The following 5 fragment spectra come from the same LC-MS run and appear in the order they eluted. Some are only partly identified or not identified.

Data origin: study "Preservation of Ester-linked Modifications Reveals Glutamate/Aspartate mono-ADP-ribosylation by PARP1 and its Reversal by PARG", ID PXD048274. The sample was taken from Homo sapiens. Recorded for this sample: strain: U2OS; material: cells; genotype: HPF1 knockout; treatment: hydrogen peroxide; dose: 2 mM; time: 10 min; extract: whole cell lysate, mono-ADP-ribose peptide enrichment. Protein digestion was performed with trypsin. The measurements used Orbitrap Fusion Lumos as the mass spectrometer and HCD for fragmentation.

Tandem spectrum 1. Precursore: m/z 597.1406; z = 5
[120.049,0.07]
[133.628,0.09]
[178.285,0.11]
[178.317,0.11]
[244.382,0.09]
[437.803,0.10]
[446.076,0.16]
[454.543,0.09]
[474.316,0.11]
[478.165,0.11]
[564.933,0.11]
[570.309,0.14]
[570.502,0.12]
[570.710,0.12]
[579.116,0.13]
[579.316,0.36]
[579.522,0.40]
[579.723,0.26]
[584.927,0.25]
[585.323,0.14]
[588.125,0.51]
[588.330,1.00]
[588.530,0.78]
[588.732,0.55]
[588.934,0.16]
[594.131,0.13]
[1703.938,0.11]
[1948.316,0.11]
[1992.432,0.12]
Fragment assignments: none made
Top candidate: no reliable match

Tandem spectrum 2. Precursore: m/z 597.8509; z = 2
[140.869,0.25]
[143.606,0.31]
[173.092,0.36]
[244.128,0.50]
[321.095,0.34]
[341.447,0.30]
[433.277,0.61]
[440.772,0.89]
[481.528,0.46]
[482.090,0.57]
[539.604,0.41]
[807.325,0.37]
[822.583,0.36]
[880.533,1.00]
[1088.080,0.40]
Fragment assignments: 880.533 (y_9), 440.772 (y_9^2), 173.092 (b_2 +TA), 244.128 (b_3 +A)
Top candidate: TAAAPKAGPGVVR (0.90)

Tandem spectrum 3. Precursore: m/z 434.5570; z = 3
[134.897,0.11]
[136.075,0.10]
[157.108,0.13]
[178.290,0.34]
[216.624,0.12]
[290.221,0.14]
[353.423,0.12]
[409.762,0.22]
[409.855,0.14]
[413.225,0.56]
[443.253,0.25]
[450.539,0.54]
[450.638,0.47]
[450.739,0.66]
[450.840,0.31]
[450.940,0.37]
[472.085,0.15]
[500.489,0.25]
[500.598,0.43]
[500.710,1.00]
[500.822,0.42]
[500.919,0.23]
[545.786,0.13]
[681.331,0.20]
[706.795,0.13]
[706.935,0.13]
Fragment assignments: none made
Top candidate: unknown

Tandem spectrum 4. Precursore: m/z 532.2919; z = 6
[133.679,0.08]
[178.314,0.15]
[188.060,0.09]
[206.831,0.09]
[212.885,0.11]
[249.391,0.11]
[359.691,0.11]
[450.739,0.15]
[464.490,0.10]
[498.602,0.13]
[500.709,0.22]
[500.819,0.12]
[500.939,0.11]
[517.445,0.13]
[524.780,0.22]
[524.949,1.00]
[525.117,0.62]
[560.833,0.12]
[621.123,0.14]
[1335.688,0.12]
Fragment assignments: none made
Top candidate: not identified

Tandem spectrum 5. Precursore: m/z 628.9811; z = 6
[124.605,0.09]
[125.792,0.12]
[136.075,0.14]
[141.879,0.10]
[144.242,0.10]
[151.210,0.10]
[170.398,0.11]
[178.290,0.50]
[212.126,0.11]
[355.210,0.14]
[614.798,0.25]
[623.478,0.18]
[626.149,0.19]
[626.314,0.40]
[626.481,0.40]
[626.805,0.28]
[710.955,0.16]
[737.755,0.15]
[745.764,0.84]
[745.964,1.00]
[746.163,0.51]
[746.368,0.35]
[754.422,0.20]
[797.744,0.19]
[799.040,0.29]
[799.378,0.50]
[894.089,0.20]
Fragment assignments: none made
Top candidate: unidentified